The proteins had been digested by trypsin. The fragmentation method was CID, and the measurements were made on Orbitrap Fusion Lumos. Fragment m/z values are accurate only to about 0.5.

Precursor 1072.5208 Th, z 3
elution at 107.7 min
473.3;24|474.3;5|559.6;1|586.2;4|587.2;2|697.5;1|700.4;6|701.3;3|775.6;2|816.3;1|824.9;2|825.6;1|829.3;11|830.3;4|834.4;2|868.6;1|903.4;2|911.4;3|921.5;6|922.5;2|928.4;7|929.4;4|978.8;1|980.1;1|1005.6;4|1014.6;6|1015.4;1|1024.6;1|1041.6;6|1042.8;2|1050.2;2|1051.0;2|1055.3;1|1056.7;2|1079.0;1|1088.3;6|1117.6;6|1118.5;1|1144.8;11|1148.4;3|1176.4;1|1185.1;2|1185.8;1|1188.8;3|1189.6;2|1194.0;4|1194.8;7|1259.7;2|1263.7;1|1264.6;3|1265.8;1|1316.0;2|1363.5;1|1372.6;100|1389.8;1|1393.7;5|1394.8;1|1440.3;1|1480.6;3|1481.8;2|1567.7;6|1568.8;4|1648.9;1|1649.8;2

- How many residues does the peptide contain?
  Residue count: 27.

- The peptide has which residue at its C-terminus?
  Arginine [R].

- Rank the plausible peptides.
    [TMTpro]-DANDNSPVFESSPYEAFIVENLPGGSR (confidence 99%)

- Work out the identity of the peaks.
  473.3 y5, 586.2 y6 +L, 700.4 y7 +N, 829.3 y8 +E, 928.4 y9 +V, 1041.6 y10 +I, 1188.8 y11 +F, 1148.4 y21++, 834.4 b5, 921.5 b6 +S, 1117.6 b8 +PV, 1264.6 b9 +F, 1393.7 b10 +E, 1480.6 b11 +S, 1567.7 b12 +S, 1014.6 b16++, 1088.3 b17++ +F, 1144.8 b18++ +I, 1194.0 b19++ +V, 1372.6 b22++ +ENL, 911.4 y9-NH3, 1005.6 b16-H2O++, 474.3 y5 13C, 587.2 y6 13C, 701.3 y7 13C, 830.3 y8 13C, 922.5 b6 13C, 929.4 y9 13C, 1042.8 y10 13C, 1118.5 b8 13C, 1189.6 y11 13C, 1265.8 b9 13C, 1394.8 b10 13C, 1568.8 b12 13C

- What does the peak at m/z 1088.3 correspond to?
  m/z 1088.3 = b17++; the first 17 residues (DANDNSPVFESSPYEAF), charge 2+.

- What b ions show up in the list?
  b5, b6, b8, b9, b10, b11, b12, b16, b17, b18, b19 and b22.